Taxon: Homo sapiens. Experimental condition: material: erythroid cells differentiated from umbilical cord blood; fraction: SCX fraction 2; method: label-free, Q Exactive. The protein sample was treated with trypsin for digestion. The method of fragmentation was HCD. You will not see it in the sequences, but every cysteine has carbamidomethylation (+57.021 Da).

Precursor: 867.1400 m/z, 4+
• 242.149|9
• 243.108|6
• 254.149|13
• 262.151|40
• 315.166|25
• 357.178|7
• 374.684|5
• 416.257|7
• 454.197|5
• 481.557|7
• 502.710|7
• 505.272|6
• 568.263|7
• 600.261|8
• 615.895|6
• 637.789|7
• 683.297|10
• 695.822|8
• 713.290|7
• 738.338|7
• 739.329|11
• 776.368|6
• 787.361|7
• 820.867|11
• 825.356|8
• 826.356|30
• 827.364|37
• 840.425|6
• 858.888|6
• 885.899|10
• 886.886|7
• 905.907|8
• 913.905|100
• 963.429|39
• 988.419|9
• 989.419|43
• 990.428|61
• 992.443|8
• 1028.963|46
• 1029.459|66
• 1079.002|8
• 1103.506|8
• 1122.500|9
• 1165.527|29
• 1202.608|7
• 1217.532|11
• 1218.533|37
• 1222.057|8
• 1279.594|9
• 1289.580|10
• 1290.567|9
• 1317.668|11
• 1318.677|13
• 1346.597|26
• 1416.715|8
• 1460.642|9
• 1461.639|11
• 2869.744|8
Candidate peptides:
- ETASQTTSSEISSVMVGETEASSSSQDKDKDSR isolated at M+1 - 85%
Mods: none; Chemical formula: C135H226N40O64S; Monoisotopic mass: 3463.5380 Da; Share of listed intensity explained: 37%; Source protein: Serine/threonine-protein phosphatase 4 regulatory subunit 2 (PPP4R2, Q9NY27); Location: 258-290; Species: Homo sapiens
Ion assignments:
y17++ 913.905
y19++ iso1 1029.459
y19++ 1028.963
y2 262.151
y18++ 963.429
y10 1165.527
y15++ 820.867
y23++ 1222.057
b6-H2O 600.261
y4 505.272